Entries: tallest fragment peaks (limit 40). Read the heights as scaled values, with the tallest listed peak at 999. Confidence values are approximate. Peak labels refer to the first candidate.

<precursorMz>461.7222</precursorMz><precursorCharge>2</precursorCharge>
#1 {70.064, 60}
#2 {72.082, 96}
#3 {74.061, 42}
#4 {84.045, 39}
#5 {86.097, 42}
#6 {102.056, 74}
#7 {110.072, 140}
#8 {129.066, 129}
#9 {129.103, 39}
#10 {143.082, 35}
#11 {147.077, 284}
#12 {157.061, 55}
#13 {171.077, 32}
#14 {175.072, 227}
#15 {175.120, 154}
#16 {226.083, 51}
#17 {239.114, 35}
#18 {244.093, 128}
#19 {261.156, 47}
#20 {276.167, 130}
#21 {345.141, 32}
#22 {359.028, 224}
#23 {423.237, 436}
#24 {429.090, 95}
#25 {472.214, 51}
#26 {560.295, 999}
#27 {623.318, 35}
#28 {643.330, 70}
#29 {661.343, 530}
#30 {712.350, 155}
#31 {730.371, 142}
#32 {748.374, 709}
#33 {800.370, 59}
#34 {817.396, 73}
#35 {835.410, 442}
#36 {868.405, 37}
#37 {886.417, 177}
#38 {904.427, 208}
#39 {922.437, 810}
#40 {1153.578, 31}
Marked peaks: 175.120 y1, 276.167 y2, 423.237 y3, 560.295 y4, 661.343 y5, 748.374 y6, 835.410 y7, 175.072 b2, 643.330 y5-H2O, 730.371 y6-H2O, 817.396 y7-H2O, 157.061 b2-H2O, 244.093 b3-H2O, 345.141 b4-H2O, 147.077 a2, 922.437 precursor, 239.114 internal TH, 74.061 immonium T, 110.072 immonium H
Candidate sequences:
1. SSSTHFTR [0.99]
Bond coverage: 7 of 7
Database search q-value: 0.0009
Protein match: Mitogen-activated protein kinase kinase kinase 1 (MAP3K1, Q13233)
Residues: 844-851
Species: Homo sapiens
Measured neutral mass: 921.430 Da

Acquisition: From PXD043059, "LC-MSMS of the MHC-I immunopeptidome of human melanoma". The material is from Homo sapiens. Experimental condition: extract: MHC class I immunoprecipitated peptides. The peptides under study were measured in the absence of a protease digestion step. The spectra were recorded on orbitrap.